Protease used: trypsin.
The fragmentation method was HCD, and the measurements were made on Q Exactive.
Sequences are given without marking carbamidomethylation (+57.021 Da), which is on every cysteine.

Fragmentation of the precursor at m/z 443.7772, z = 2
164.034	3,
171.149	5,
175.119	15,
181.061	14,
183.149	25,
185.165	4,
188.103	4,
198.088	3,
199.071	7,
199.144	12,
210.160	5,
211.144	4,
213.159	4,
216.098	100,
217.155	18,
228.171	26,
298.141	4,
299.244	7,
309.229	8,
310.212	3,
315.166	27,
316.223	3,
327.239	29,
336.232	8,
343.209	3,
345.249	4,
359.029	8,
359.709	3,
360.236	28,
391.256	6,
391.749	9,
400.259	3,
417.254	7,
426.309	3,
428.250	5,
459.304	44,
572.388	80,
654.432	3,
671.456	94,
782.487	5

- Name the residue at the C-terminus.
  Arginine, R.

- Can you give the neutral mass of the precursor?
  Computed: 885.540 Da. Method: (m/z − 1.00728) × 2.

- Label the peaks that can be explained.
  175.12 -> y1, 360.24 -> y3, 459.30 -> y4, 572.39 -> y5, 671.46 -> y6, 336.23 -> y6 2+, 400.26 -> y7 2+, 216.10 -> b2, 315.17 -> b3, 428.25 -> b4, 343.21 -> y3-NH3, 654.43 -> y6-NH3, 782.49 -> y7-NH3, 391.75 -> y7-NH3 2+, 198.09 -> b2-H2O, 199.07 -> b2-NH3, 298.14 -> b3-NH3, 188.10 -> a2, 185.17 -> int. VL-CO, 213.16 -> int. VL

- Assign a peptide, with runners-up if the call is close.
  1. SQVLVGKR - 0.99

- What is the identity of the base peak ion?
  The identity of the m/z 216.098 peak is b2: the first 2 residues (SQ), charge 1+.

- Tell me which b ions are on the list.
  b2, b3 and b4.

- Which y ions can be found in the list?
  y1, y3, y4, y5, y6 and y7.